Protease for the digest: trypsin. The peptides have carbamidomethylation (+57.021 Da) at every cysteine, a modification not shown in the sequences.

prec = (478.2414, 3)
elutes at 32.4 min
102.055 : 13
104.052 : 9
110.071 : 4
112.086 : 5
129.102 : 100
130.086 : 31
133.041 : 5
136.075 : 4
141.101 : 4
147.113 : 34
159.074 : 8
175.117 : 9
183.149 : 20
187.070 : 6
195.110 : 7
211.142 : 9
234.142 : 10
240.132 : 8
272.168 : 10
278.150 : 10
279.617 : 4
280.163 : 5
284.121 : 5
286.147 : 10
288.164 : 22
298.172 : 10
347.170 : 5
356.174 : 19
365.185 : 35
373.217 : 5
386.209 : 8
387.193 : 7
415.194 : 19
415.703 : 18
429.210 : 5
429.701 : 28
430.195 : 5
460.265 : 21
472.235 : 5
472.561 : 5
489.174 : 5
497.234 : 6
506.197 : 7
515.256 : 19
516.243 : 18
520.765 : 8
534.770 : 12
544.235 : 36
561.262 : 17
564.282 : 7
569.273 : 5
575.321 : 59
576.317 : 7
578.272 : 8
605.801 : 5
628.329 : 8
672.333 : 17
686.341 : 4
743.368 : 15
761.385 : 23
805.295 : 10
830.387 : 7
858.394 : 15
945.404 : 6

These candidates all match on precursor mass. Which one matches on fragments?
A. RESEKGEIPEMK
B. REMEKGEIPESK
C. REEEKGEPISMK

Which one? C, REEEKGEPISMK.

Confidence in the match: confident, 99%
Ions assigned: 102.055: immonium E | 104.052: immonium M | 112.086: immonium R-NH3 | 129.102: y1-H2O | 130.086: y1-NH3 | 147.113: y1 | 159.074: internal GE-CO | 183.149: internal PI-CO | 187.070: internal GE | 211.142: internal PI | 278.150: y2 | 284.121: internal GEP | 286.147: b2 | 288.164: y5^2+ | 356.174: b6-H2O^2+ | 365.185: y3 | 415.194: b3 | 429.701: b7^2+ | 472.235: prec-H2O^3+ | 472.561: prec-NH3^3+ | 516.243: a4 | 534.770: b9^2+ | 544.235: b4 | 575.321: y5 | 672.333: b5 | 743.368: y7-H2O | 761.385: y7 | 858.394: b7